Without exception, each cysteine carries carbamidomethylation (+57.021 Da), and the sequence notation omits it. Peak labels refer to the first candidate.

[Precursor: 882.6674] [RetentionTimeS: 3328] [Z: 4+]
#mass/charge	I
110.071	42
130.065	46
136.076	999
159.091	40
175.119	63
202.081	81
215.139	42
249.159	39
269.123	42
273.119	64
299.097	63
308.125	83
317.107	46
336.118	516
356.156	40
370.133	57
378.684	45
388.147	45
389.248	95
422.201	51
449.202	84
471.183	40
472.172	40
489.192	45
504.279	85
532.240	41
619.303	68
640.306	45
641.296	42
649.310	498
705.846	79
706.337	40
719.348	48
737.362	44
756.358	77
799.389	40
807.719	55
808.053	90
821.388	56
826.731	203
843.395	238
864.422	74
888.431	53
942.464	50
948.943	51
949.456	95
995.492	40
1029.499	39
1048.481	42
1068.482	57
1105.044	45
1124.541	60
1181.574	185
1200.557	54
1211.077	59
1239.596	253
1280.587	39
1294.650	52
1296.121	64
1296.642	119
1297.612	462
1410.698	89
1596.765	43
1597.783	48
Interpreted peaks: 175.119 [y1 +R], 389.248 [y3 +TL], 504.279 [y4 +D], 619.303 [y5 +D], 756.358 [y6 +H], 378.684 [y6 2+], 843.395 [y7 +S], 422.201 [y7 2+], 942.464 [y8 +V], 1029.499 [y9 +S], 1200.557 [y11 +GN], 1297.612 [y12 +P], 649.310 [y12 2+], 1410.698 [y13 +L], 705.846 [y13 2+], 1596.765 [y14 +W], 948.943 [y16 2+ +HY], 1048.481 [y18 2+ +AQ], 1105.044 [y19 2+ +L], 1211.077 [y21 2+ +PD], 807.719 [y21 3+], 1239.596 [y22 2+ +G], 826.731 [y22 3+], 1296.121 [y23 2+ +I], 864.422 [y23 3+], 336.118 [b3 +DGY], 449.202 [b4 +L], 1280.587 [y12-NH3], 640.306 [y12-H2O 2+], 532.240 [b5-H2O], 308.125 [a3], 202.081 [internal NS], 215.139 [internal LT], 269.123 [internal PGN], 273.119 [internal NSA], 299.097 [internal DNS-H2O], 317.107 [internal DNS], 356.156 [internal PGNS], 388.147 [internal DNSA], 110.071 [imm H], 136.076 [imm Y], 159.091 [imm W], 808.053 [y21 3+ M+1]
Assignment: DGYLTDNSAIGPDLAQHYWLPGNSVSHDDTLR
Estimated probability: 99%
Modifications: none
Molecular formula: C154H227N43O53
Calculated monoisotopic mass: 3526.6389 Da
Error: +0.4 ppm
Intensity explained: 81%
Bonds covered: 20 of 31
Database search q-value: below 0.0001
Measured neutral mass: 3526.640 Da
Order not shown by the fragments: D1-Y3, T5-A9, P12-D13, A15-Q16, H17-Y18, G22-N23, T30-L31

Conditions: Digestion: trypsin. Tandem mass spectra were obtained on Q Exactive by means of HCD fragmentation.